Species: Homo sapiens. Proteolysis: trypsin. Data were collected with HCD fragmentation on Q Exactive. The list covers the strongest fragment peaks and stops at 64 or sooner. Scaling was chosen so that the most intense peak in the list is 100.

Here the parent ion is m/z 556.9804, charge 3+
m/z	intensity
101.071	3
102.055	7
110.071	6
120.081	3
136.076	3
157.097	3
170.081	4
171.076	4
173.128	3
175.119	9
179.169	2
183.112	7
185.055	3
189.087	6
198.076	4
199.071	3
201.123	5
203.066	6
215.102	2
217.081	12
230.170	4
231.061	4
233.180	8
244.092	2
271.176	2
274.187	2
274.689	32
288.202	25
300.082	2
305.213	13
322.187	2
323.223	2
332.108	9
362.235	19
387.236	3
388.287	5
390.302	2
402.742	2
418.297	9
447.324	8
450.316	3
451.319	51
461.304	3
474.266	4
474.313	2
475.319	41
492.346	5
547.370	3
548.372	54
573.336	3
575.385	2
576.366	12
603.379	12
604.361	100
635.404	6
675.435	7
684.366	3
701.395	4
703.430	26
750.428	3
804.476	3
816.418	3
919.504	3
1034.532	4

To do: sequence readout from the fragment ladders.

The neutral mass of the precursor (m/z 556.9804, 3+) is 1667.919 Da.

The y ladder begins at 19.018 (water plus a proton) and is read from the C-terminus:
y1 451.319: +432.301 = K(+304.21)
y2 548.372: +97.053 = P
y3 635.404: +87.032 = S
y4 750.428: +115.024 = D
Final y -> MH+: 918.50 = a stretch that the mass alone does not identify

b ions in order from the N-terminus, measured from a proton (1.007):
b1 362.235: +361.228 = G with the terminal +304.21
b2 475.319: +113.084 = L/I
b3 604.361: +129.042 = E
b4 703.430: +99.069 = V
b5 804.476: +101.046 = T
b6 919.504: +115.028 = D
b7 1034.532: +115.028 = D
Between the last b ion and the whole peptide (MH+ - H2O): 616.38 = a stretch that the mass alone does not identify

It matches (+304.21)-GLEVTDDSPK(+304.21), which is 1667.923 Da by calculation. The steps do not tell L from I, so the letters chosen there are not shown by the ladders.

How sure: 99%
Interpreted peaks: immonium E = 102.06, VT-CO internal = 173.13, VT-H2O internal = 183.11, DS-H2O internal = 185.06, TD-CO internal = 189.09, TD-H2O internal = 199.07, VT internal = 201.12, DS internal = 203.07, TD internal = 217.08, DD internal = 231.06, y2 2+ = 274.69, whole tag = 305.21, TDD internal = 332.11, b1 = 362.24, a2 = 447.32, y1 = 451.32, b2 = 475.32, y2 = 548.37, a3 = 576.37, b3 = 604.36, y3 = 635.40, a4 = 675.44, b4 = 703.43, y4 = 750.43, b5 = 804.48, b6 = 919.50, b7 = 1034.53